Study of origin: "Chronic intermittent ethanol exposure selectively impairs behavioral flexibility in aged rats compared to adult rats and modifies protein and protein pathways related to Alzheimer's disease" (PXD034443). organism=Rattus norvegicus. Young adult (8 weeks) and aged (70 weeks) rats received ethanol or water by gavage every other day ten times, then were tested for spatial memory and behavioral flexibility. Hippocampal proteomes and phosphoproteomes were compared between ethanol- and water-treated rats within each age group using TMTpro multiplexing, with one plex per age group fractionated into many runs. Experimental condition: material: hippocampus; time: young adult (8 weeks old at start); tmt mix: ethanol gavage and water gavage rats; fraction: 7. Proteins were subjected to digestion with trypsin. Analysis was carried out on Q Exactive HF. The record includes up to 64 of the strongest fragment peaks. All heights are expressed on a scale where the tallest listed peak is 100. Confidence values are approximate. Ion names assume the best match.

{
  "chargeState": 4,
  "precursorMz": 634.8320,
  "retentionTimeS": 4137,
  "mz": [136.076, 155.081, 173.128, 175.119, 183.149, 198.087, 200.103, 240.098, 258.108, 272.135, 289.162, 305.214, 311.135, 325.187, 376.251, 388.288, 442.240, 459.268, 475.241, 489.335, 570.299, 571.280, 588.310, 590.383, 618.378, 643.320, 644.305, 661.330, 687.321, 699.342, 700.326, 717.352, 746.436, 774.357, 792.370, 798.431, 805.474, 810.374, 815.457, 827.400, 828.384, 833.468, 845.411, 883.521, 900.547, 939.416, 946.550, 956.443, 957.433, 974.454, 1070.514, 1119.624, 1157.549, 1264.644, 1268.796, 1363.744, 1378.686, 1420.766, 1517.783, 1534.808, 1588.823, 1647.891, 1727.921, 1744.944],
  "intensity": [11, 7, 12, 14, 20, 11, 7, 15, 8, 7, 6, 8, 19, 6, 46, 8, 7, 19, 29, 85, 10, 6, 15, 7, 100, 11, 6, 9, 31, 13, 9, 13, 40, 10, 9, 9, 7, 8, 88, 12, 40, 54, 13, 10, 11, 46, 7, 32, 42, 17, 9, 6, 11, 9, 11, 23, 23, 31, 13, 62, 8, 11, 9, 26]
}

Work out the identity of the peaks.
175.119 y1, 475.241 y3, 687.321 y5, 1119.624 y6, 1363.744 y8, 1420.766 y9, 1534.808 y10, 1647.891 y11, 1744.944 y12, 200.103 b2, 661.330 b6, 792.370 b7, 1517.783 y10-NH3, 1727.921 y12-NH3, 311.135 b3-NH3, 643.320 b6-H2O, 644.305 b6-NH3, 774.357 b7-H2O, 325.187 internal PIN, 136.076 Imm-Y, 305.214 cleaved tag

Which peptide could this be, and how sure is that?
QAQYLGMPINGPFK(tmtpro)PDHYR
Assignment confidence: high, 99%
Also possible: none

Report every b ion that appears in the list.
b2, b6 and b7.